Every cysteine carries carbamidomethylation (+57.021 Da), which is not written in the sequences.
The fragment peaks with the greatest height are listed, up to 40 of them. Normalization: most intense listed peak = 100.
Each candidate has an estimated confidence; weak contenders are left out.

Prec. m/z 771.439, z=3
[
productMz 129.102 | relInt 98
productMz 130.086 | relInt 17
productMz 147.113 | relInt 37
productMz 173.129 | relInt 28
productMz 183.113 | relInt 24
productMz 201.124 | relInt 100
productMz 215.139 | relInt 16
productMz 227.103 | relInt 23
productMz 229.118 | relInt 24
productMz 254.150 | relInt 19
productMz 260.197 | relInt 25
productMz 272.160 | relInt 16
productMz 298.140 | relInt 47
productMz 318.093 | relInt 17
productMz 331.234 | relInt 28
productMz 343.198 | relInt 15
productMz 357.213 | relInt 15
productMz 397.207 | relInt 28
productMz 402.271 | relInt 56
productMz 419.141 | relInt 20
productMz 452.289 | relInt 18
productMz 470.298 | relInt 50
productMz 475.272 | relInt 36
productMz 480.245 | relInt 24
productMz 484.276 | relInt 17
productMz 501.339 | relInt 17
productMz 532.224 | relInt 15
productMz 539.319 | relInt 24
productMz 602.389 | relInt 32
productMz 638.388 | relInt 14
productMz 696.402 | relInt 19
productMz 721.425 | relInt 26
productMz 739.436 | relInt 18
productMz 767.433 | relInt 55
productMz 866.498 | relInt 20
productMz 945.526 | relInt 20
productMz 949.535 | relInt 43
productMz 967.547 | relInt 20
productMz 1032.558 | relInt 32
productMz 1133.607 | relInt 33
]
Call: DIKLPEAVTVLTSDDITVAAIK
How sure: confident
Formula: C103H178N24O35 | Calculated monoisotopic mass: 2311.2886 Da | Cleavages seen: 15 of 21 | Protein's organism: Treponema denticola | Neutral mass: 2311.295 Da
Ions assigned: a2+ (201.124); y1-H2O+ (129.102); y4+ (402.271); b7+ (767.433); b4+ (470.298); int(PEA) (298.140); b9-H2O+ (949.535); y1+ (147.113); b9-H2O++ (475.272); y11+ (1133.607); y10+ (1032.558); y6+ (602.389); int(PEAV) (397.207); y3+ (331.234); y2+ (260.197); b2+ (229.118); int(PE) (227.103); y9+ (945.526); int(TSDD) (419.141); b8+ (866.498); b9+ (967.547); int(AVT-H2O) (254.150); a7+ (739.436); b4-H2O+ (452.289); y1-NH3+ (130.086); b9++ (484.276); y5+ (501.339); int(SDD) (318.093); int(AVT) (272.160); int(LT) (215.139); b3+ (357.213); int(TVAA) (343.198)

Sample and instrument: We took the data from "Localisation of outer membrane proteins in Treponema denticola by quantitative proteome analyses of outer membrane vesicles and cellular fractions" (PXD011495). The sample derives from Treponema denticola ATCC 35405. Digestion protease: trypsin. Which instrument and fragmentation? Q Exactive and HCD.